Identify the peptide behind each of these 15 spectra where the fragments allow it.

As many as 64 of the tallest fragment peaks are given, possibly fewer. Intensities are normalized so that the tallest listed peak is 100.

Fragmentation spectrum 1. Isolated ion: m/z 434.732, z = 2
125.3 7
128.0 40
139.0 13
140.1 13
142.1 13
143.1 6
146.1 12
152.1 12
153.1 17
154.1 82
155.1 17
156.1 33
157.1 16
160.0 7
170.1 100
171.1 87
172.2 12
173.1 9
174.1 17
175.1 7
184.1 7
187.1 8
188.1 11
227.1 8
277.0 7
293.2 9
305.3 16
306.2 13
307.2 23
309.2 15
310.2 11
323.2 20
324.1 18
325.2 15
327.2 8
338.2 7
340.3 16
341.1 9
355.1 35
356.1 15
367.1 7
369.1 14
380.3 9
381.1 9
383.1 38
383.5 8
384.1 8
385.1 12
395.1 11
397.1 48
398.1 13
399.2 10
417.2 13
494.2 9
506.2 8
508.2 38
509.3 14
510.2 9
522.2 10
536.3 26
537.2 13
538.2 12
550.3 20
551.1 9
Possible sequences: no peptide assigned

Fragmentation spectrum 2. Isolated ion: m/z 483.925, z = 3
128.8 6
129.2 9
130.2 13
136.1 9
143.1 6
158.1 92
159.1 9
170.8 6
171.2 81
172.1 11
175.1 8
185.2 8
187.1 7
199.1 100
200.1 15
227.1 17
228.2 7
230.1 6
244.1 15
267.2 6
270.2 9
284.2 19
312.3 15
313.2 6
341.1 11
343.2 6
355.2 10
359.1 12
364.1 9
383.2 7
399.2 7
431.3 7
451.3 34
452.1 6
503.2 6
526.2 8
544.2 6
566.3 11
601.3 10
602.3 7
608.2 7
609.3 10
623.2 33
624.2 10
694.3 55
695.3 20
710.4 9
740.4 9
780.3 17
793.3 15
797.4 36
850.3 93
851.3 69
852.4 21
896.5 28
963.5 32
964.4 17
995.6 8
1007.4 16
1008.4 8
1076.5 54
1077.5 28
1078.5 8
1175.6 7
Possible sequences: not identified

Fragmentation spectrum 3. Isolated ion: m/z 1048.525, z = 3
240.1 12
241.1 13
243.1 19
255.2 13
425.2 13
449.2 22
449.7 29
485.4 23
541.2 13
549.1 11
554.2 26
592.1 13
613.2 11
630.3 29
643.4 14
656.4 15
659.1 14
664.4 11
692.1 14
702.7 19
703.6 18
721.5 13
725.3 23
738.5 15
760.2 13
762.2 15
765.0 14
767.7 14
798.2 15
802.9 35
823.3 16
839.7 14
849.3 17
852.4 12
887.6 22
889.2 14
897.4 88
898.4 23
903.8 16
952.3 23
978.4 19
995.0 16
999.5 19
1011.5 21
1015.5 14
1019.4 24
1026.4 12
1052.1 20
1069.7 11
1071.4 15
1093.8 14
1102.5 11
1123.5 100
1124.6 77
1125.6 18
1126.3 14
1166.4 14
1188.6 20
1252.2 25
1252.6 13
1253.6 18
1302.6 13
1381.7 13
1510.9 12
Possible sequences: not identified

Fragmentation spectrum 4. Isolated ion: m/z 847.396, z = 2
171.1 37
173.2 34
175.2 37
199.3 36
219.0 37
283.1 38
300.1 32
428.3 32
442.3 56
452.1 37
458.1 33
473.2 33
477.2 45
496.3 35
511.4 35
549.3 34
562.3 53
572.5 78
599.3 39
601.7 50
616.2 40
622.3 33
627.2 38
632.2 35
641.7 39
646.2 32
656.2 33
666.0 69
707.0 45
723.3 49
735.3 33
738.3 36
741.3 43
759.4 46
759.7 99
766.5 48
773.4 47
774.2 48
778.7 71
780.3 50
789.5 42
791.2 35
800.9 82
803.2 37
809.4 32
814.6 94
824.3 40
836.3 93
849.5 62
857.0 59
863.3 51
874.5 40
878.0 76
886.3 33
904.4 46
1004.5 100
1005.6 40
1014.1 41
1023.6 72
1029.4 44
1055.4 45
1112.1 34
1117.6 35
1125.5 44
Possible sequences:
  PGC[+57.0215]IASFSVEVGGEER (0.25)
  VTAYNSSPFDIKS[+79.9663]GK (0.05)
More than one sequence is compatible with the scan.
Assignments (best match): {"175.2": "y1", "428.3": "b4", "646.2": "y6", "874.5": "y8"}

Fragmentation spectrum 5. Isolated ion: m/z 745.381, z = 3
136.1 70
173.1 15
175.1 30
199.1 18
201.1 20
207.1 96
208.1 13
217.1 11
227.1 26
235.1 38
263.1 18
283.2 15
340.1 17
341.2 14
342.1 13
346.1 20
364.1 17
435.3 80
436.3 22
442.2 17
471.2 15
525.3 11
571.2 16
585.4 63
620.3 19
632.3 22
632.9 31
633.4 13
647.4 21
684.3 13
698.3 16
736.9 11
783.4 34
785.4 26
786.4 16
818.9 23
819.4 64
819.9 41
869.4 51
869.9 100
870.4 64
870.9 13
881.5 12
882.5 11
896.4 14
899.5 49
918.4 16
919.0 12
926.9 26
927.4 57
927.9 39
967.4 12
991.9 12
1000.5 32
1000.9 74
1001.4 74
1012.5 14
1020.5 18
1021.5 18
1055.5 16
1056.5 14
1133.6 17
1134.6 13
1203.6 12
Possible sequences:
  AYFDTFPEILAYRPDFLR (0.90)
Assignments: {"136.1": "immonium Y", "175.1": "y1", "207.1": "a2", "217.1": "b2-H2O", "235.1": "b2", "364.1": "b3-H2O", "435.3": "y3", "436.3": "y3 13C", "632.9": "y10^2", "647.4": "y5", "785.4": "y6-H2O or b13-H2O^2", "819.4": "y13^2", "869.9": "y14^2", "927.4": "y15^2", "1000.9": "y16^2", "1020.5": "y8-NH3", "1021.5": "b17-H2O^2"}

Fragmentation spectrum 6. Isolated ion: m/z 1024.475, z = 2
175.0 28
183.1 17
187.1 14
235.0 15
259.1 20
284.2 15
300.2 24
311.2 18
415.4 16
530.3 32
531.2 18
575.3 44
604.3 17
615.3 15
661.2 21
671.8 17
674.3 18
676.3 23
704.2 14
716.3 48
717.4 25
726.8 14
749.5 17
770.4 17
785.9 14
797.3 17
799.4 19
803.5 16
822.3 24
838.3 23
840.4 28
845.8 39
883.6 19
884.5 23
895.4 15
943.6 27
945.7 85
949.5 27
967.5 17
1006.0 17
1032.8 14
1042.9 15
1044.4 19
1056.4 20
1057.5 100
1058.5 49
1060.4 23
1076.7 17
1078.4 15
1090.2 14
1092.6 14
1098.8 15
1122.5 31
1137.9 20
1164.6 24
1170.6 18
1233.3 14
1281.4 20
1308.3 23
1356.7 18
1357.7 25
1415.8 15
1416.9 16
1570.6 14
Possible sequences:
  EEGYNVGEIPEDGEELIR (0.90)
Assignments: {"175.0": "y1", "259.1": "b2", "530.3": "y4", "575.3": "b5-H2O", "674.3": "b6-H2O", "716.3": "y6", "717.4": "y6 13C", "895.4": "y16^2", "1057.5": "y9", "1058.5": "y9 13C", "1170.6": "y10", "1356.7": "y12"}

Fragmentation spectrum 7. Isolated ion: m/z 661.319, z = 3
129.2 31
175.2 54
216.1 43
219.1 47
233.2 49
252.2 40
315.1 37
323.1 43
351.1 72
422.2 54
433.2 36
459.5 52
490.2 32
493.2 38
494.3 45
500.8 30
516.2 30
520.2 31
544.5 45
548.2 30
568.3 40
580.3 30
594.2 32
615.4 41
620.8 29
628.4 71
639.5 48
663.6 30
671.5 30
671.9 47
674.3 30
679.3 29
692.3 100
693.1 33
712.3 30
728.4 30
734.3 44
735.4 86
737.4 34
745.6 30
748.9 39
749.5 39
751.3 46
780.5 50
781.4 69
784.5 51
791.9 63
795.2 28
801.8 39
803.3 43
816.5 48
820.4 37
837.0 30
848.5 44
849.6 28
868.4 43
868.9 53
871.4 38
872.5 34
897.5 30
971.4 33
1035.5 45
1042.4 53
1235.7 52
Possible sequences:
  VFISGDKGNDTITNSEER (0.85)
Assignments: {"175.2": "y1", "219.1": "a2", "433.2": "y3", "520.2": "y4", "735.4": "y6", "848.5": "y7", "849.6": "y7 13C", "868.9": "y16^2", "1235.7": "y11"}

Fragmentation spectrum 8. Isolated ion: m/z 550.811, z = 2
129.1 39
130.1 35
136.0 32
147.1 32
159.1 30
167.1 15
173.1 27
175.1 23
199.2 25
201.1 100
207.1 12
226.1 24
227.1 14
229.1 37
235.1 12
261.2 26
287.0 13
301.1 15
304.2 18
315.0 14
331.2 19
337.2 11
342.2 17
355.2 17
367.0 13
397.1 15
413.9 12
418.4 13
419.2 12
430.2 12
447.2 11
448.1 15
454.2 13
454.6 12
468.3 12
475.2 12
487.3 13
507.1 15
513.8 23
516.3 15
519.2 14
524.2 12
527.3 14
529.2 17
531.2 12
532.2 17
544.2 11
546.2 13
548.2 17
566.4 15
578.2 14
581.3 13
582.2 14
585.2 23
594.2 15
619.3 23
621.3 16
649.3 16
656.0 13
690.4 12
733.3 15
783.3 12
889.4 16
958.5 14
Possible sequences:
  VALIGMPNTGK (0.55)
Assignments: {"129.1": "y1-H2O", "147.1": "y1", "397.1": "b4", "454.2": "b5", "516.3": "y5", "585.2": "b6"}

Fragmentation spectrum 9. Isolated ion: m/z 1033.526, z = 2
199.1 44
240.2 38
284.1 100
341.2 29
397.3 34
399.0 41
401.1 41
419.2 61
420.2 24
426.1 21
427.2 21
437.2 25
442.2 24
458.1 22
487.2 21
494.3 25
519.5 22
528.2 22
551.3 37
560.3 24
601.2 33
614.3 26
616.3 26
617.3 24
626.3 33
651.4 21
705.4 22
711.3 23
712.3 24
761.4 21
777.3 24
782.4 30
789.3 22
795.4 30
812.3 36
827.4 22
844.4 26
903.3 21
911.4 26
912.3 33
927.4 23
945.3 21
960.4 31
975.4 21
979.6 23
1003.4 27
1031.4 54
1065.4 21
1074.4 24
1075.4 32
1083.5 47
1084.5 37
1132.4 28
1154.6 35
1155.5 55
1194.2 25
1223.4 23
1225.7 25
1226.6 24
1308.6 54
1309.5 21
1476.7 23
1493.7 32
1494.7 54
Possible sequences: no reliable match

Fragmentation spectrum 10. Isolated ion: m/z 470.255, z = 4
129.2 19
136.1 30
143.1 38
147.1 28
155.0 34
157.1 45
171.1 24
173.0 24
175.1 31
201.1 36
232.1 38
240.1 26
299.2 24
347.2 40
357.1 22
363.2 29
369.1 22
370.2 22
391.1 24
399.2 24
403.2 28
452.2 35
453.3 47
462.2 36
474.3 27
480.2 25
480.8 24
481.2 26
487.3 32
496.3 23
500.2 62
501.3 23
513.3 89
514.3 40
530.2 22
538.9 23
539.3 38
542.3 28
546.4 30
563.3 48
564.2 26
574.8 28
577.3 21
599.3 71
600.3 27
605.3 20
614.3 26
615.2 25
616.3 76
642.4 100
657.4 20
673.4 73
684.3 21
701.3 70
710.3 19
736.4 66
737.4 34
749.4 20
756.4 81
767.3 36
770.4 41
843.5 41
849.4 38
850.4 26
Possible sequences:
  QKYPDVAVQLHVHSTR (0.99)
Assignments: {"129.2": "b2^2", "136.1": "immonium Y", "157.1": "y1-H2O", "175.1": "y1", "240.1": "b2-NH3", "363.2": "y3", "403.2": "b3-NH3", "487.3": "y13^3", "500.2": "y4", "501.3": "y4 13C", "538.9": "y9^2", "574.8": "y10^2", "599.3": "y5", "600.3": "y5 13C", "614.3": "b5-H2O", "736.4": "y6", "737.4": "y6 13C", "849.4": "y7", "850.4": "y7 13C"}

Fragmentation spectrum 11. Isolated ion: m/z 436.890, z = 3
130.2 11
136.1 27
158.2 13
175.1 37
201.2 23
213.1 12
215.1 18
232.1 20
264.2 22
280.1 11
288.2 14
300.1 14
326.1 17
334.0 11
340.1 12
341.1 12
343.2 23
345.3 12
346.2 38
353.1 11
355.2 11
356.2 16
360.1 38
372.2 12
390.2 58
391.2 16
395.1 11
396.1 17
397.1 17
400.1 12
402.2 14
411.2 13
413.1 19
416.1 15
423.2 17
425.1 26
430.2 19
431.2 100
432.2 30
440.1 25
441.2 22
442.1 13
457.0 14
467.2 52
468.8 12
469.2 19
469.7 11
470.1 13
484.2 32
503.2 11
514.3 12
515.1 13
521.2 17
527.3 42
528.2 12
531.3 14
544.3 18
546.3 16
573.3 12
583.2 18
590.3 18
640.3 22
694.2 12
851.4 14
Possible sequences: unidentified

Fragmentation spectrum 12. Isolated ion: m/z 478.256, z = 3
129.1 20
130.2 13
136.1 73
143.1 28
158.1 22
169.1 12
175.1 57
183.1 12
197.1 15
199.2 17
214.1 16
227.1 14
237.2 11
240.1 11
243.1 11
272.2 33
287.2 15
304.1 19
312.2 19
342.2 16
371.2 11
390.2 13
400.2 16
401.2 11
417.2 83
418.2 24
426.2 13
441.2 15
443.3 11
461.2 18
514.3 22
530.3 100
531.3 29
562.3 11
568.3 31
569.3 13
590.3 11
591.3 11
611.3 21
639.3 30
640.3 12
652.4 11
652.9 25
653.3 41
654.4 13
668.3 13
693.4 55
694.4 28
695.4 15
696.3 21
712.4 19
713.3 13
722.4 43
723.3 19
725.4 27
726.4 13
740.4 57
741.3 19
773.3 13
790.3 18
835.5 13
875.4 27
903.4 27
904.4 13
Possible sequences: unknown

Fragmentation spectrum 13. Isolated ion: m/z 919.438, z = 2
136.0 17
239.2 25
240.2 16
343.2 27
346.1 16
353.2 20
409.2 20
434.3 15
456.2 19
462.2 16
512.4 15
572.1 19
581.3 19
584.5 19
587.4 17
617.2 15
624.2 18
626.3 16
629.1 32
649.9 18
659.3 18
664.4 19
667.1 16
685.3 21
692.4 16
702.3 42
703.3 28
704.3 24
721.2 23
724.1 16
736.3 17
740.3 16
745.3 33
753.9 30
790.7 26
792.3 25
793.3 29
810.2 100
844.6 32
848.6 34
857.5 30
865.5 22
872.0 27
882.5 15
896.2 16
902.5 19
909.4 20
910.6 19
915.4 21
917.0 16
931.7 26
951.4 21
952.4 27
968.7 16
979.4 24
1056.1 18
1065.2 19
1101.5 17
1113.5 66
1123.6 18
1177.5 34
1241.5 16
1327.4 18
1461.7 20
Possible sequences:
  QQLGGDGTLGTPLNHTND (0.60)
Assignments: {"239.2": "b2-H2O", "353.2": "b3-NH3", "409.2": "b4-H2O", "456.2": "a5", "581.3": "b6-H2O", "740.3": "b8-NH3", "745.3": "b15^2", "792.3": "y7-H2O", "793.3": "y7-NH3", "810.2": "y7", "909.4": "b10-H2O", "951.4": "y9-NH3"}

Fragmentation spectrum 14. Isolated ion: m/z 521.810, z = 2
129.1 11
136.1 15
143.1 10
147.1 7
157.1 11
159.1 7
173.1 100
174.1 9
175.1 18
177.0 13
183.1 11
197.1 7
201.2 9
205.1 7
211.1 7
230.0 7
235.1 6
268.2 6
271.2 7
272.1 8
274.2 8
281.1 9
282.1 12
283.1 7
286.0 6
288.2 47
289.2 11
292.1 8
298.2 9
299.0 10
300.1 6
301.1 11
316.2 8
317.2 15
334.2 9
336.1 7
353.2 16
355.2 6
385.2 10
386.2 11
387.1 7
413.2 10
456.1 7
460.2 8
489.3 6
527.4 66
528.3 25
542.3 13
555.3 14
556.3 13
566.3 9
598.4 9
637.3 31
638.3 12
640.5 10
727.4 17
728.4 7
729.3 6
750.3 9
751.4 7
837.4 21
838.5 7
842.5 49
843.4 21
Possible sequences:
  SLDSLPLGLK (0.95)
Assignments: {"129.1": "y1-H2O", "147.1": "y1", "173.1": "a2", "183.1": "b2-H2O", "201.2": "b2", "288.2": "a3", "298.2": "b3-H2O", "316.2": "b3", "317.2": "y3", "385.2": "b4-H2O", "527.4": "y5", "528.3": "y5 13C", "640.5": "y6", "727.4": "y7", "728.4": "y7 13C", "842.5": "y8", "843.4": "y8 13C"}

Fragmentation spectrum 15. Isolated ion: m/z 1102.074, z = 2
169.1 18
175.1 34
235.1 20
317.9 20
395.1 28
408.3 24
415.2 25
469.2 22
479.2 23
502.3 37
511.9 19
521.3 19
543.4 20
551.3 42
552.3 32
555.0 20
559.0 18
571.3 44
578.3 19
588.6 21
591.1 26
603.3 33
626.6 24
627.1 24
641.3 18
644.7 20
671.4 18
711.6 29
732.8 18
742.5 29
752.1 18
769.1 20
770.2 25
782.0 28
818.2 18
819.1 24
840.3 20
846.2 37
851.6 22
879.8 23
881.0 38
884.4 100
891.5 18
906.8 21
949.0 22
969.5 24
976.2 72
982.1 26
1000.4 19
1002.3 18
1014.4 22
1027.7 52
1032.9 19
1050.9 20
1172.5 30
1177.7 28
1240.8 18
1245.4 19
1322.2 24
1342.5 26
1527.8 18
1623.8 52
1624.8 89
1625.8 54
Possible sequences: none found

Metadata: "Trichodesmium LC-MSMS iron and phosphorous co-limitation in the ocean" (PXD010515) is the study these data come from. The sample comes from Trichodesmium erythraeum IMS101. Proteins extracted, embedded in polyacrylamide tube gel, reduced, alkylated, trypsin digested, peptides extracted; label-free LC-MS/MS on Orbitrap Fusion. Experimental condition: strain: IMS101. Protease for the digest: trypsin. Data acquired on Orbitrap Fusion. Fragment tolerance: 0.5 m/z.